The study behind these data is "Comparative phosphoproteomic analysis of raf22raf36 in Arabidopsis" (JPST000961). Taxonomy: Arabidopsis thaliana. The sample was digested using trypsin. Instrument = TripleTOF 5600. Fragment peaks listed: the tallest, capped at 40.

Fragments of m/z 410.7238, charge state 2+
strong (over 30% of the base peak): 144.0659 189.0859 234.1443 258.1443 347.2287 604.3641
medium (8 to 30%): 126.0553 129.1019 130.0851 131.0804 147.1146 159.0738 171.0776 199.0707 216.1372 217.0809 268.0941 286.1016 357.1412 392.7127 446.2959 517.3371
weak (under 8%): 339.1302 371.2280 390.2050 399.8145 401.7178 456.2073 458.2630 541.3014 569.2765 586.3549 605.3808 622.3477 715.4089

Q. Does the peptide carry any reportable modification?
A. None to report.

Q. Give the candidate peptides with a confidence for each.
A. DTSAVISK, probability 99%

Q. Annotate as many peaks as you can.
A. 604.3641 y6 | 234.1443 y2 | 189.0859 a2 | 347.2287 y3 | 258.1443 internal SAV | 517.3371 y5 | 129.1019 y1-H2O | 446.2959 y4 | 199.0707 b2-H2O | 130.0851 y1-NH3 | 147.1146 y1 | 217.0809 b2 | 216.1372 y2-H2O | 286.1016 b3-H2O | 357.1412 b4-H2O | 371.2280 internal SAVI | 401.7178 precursor-H2O++ | 586.3549 y6-H2O | 456.2073 b5-H2O

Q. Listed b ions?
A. b2.

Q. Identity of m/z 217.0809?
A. The ion observed at m/z 217.0809 is b2. It represents the first 2 residues (DT), charge 1+.